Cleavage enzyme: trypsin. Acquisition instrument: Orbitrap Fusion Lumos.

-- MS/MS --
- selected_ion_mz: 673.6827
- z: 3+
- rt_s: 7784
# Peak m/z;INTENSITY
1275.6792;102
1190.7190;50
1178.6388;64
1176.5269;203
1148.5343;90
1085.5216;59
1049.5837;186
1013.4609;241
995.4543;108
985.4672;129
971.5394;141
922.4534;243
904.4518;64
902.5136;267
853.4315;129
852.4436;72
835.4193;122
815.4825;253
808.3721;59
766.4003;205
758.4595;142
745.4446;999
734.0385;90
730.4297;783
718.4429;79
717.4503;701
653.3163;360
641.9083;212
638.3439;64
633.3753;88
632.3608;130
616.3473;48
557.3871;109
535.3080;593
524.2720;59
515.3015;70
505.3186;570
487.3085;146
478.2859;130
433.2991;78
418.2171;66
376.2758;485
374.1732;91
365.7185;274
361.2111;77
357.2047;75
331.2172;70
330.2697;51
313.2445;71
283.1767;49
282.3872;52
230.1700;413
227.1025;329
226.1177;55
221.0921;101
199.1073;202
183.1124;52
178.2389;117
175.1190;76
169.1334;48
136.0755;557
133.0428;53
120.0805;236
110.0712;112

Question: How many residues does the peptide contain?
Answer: 12 residues in total.

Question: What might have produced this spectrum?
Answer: [TMT6plex]-MYELSC[Carbamidomethyl]YLPQEK[TMT6plex]
How sure: 0.99
Other candidates: n/a

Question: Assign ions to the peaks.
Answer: 730.4297 (y4), 505.3186 (y2), 136.0755 (imm(Y)), 376.2758 (y1), 230.1700 (cleaved tag), 653.3163 (b3), 365.7185 (y4²⁺), 1013.4609 (b6), 766.4003 (b4), 1176.5269 (b7), 487.3085 (y2-H2O), 853.4315 (b5), 985.4672 (a6), 835.4193 (b5-H2O), 995.4543 (b6-H2O), 1148.5343 (a7), 633.3753 (y3), 361.2111 (b1), 357.2047 (y4-NH3²⁺), 524.2720 (b2), 133.0428 (imm(C(cam))), 616.3473 (y3-NH3)

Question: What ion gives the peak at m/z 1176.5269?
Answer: The ion b7 accounts for m/z 1176.5269: the first 7 residues (MYELSCY), charge 1+.

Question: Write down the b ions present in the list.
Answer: b1, b2, b3, b4, b5, b6 and b7.

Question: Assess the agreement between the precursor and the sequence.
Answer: Expected m/z 673.6826; deviation +0.2 ppm.